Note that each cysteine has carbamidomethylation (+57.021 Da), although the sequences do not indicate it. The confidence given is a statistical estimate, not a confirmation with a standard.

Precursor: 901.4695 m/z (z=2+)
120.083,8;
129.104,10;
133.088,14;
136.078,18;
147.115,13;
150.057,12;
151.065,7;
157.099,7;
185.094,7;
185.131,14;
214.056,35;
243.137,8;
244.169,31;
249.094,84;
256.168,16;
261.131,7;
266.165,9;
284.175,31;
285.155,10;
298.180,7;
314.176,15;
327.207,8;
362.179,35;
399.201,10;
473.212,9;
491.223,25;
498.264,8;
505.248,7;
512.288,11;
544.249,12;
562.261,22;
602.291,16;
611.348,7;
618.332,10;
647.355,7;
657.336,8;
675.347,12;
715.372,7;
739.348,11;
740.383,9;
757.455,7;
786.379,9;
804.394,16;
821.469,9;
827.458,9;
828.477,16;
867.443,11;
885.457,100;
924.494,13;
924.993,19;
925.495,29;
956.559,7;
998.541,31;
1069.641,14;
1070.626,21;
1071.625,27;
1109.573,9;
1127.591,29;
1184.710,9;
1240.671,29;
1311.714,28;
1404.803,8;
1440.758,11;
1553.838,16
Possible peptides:
1) TM(+15.99)LEALEIPFEIDHK - high
PTMs: oxidation on M2; Chemical formula: C81H128N18O26S; Monoisotopic mass: 1800.8968 Da; Matched intensity: 65%; Bond coverage: 11 of 14; Protein match: Histidine--tRNA ligase (hisS, A0AAW9JWI3); Residues: 242-256; Organism: Carnobacterium maltaromaticum; Residues whose order the peaks leave open: T1-M2, P9-E11
What each peak is:
147.115,y1
284.175,y2
399.201,y3
512.288,y4
885.457,y7
998.541,y8
1127.591,y9
1240.671,y10
1311.714,y11
1440.758,y12
1553.838,y13
249.094,b2
362.179,b3
491.223,b4
562.261,b5
675.347,b6
804.394,b7
129.104,y1-18
266.165,y2-18
867.443,y7-18
1109.573,y9-18
647.355,y11-18^2
185.094,b2-64
298.180,b3-64
473.212,b4-18
498.264,b5-64
544.249,b5-18
611.348,b6-64
657.336,b6-18
786.379,b7-18
185.131,internal AL
243.137,internal LE
261.131,internal M(+15.99)L
314.176,internal LEA
602.291,internal PFEID
739.348,internal PFEIDH
120.083,immonium F

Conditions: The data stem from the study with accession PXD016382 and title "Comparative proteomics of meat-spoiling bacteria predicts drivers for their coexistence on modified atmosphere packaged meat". Experimental condition: material: bacterial cells; medium: meat simulation medium; time: exponential growth phase. Protein digestion was performed with trypsin. Acquisition details: instrument Q Exactive HF-X, fragmentation HCD.